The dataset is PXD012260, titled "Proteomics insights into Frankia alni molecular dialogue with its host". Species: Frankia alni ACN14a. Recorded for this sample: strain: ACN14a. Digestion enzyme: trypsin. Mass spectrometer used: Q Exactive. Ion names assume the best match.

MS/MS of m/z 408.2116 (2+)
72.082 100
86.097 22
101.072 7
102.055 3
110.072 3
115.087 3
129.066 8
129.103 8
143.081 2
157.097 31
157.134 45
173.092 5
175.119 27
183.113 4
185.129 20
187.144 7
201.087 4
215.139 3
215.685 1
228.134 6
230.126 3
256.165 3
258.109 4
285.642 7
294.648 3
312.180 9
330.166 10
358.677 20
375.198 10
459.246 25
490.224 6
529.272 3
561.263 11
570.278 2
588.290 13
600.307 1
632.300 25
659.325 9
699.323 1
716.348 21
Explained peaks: 175.12 -> y1 | 312.18 -> y2 | 459.25 -> y3 | 588.29 -> y4 | 294.65 -> y4 2+ | 659.33 -> y5 | 330.17 -> y5 2+ | 716.35 -> y6 | 358.68 -> y6 2+ | 157.10 -> b2 | 228.13 -> b3 | 570.28 -> y4-H2O | 285.64 -> y4-H2O 2+ | 699.32 -> y6-NH3 | 129.10 -> a2 | 101.07 -> internal GA-CO | 129.07 -> internal GA | 173.09 -> internal AE-CO | 201.09 -> internal AE | 258.11 -> internal GAE | 72.08 -> Imm-V | 102.06 -> Imm-E | 110.07 -> Imm-H
Assignment: VGAEFHR (99%)
Modifications: none
Monoisotopic mass: 814.4086 Da
Matched intensity: 66%
From protein: Elongation factor G (fusA, Q0RRS4)
Taxon: Frankia alni
Order not shown by the fragments: none